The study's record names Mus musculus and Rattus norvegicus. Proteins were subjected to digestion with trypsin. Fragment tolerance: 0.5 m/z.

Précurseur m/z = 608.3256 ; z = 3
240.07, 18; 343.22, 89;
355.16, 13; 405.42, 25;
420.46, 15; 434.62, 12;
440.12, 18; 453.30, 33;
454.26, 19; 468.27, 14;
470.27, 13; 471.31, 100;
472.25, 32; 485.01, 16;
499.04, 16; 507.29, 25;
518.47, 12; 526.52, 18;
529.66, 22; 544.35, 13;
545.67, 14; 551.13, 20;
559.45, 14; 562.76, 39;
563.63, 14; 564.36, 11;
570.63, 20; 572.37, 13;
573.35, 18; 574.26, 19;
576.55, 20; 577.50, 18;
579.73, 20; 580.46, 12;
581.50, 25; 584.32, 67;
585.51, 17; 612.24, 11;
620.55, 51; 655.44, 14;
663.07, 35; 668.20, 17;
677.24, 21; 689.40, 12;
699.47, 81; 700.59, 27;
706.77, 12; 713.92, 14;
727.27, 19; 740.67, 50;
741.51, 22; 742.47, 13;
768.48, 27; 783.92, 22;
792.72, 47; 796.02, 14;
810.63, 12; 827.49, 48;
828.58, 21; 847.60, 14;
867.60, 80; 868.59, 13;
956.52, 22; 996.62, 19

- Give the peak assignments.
  343.22 y(3)
471.31 y(4)
584.32 y(5)
699.47 y(6)
827.49 y(7)
956.52 y(8)
792.72 y(14) 2+
655.44 b(6)
768.48 b(7)
867.60 b(8)
996.62 b(9)
499.04 b(9) 2+
562.76 b(10) 2+
620.55 b(11) 2+
453.30 y(4)-H2O
472.25 y(4) 13C
585.51 y(5) 13C
700.59 y(6) 13C
828.58 y(7) 13C
868.59 b(8) 13C

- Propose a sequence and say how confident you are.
  [-17.0265]-QKSAKELVEQDIQPAR
Chance of being right: 0.99

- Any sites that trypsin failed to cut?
  2 missed: after K2 and K5.

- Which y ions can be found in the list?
  y3, y4, y5, y6, y7, y8 and y14.

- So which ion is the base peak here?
  The ion y(4) gives the peak at m/z 471.31; it corresponds to the last 4 residues (QPAR), charge 1+.

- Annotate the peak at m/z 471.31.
  Peak m/z 471.31 -> y(4): the last 4 residues (QPAR), charge 1+.